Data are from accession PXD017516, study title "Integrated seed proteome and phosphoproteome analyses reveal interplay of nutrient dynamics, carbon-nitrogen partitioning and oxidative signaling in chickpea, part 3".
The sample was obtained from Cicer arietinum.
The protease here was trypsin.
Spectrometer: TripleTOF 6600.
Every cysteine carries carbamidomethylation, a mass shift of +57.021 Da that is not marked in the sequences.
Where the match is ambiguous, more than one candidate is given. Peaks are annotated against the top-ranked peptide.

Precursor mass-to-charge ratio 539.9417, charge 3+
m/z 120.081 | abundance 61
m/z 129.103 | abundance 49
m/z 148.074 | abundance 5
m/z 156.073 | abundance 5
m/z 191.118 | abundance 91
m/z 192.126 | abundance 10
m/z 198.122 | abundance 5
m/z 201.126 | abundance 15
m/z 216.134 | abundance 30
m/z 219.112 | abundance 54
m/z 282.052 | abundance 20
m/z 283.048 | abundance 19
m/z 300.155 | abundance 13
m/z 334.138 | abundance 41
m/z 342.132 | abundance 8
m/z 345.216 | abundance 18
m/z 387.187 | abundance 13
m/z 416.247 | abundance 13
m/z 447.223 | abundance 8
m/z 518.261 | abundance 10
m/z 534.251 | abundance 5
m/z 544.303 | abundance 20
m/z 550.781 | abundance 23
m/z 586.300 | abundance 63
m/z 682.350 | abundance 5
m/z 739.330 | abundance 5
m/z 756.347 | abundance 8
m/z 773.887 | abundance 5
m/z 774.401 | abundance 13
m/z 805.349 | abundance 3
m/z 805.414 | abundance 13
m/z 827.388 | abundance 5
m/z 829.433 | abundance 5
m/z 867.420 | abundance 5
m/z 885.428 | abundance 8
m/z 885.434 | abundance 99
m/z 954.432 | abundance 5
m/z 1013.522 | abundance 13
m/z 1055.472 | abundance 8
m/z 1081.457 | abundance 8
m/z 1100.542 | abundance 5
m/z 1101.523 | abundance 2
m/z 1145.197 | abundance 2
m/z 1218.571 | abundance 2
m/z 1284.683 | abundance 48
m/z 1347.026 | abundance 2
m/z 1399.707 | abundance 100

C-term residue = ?
Lysine, i.e. K.

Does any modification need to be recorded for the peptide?
Nope.

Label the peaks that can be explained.
y3+ +PTK 345.216, y4+ +A 416.247, y6+ +AG 544.303, y9+ +PED 885.434, y10+ +K 1013.522, y11+ +S 1100.542, y11++ 550.781, y12++ +A 586.300, y13+ +L 1284.683, y14+ +D 1399.707, y15++ +F 773.887, b2+ +AF 219.112, b3+ +D 334.138, b4+ +L 447.223, b5+ +A 518.261, y1-H2O+ 129.103, y9-H2O+ 867.420, a2+ 191.118, int. SK-H2O 198.122, int. SK 216.134, int. DLA 300.155, int. DLAS 387.187, imm. F 120.081

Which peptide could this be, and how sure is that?
AFDLASKPEDAGAPTK (99%)